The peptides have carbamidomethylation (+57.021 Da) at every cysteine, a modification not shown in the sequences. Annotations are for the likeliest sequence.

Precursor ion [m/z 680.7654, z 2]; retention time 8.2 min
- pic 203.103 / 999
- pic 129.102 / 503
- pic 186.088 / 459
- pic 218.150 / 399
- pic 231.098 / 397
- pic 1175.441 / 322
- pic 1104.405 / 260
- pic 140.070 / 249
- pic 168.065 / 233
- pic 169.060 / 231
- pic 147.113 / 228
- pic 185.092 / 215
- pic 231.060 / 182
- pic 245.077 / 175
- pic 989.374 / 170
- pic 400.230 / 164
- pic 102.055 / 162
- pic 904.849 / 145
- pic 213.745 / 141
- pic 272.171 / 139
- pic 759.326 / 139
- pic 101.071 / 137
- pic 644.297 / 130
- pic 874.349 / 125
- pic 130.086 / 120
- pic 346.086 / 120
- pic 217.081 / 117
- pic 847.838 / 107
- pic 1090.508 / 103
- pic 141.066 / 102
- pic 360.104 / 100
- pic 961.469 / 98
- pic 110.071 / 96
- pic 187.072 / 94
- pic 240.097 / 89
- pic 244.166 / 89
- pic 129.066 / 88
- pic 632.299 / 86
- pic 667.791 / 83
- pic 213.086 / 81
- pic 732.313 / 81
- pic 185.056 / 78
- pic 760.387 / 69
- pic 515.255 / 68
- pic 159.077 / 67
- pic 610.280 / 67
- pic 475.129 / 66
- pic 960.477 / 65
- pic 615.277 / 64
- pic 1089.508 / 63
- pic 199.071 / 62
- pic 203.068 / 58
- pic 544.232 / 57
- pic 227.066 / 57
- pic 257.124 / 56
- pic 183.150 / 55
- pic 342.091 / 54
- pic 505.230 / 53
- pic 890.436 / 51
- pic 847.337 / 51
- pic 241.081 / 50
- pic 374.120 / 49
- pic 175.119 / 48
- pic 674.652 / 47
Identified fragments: 175.119 = y_1 | 272.171 = y_2 | 400.230 = y_3 | 515.255 = y_4 | 644.297 = y_5 | 759.326 = y_6 | 874.349 = y_7 | 989.374 = y_8 | 1104.405 = y_9 | 1175.441 = y_10 | 186.088 = b_2 | 257.124 = b_3 | 169.060 = b_2-NH3 | 240.097 = b_3-NH3 | 342.091 = int. DDE-H2O | 346.086 = int. DDD | 360.104 = int. DDE | 475.129 = int. DDDE | 101.071 = immonium Q | 102.055 = immonium E
Top hit: GQADDDDEDQPR, 99%
Mods: none
Explained intensity: 33%
Bonds covered: 10 of 11
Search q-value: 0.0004
Protein's organism: Saccharomyces cerevisiae

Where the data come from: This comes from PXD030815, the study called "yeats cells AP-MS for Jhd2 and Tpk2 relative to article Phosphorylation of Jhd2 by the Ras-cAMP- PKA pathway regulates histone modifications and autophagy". The origin of the sample is Saccharomyces cerevisiae. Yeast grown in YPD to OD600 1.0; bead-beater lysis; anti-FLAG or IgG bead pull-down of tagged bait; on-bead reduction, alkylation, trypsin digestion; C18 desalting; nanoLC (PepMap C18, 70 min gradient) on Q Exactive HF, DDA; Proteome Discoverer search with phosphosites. Sample conditions: material: affinity-purified protein complexes from cell lysate; medium: YPD rich medium; time: grown to OD600 1.0; extract: anti-FLAG or IgG bead affinity purification, on-bead trypsin digest. The protease used was trypsin. Acquisition: HCD on Q Exactive HF.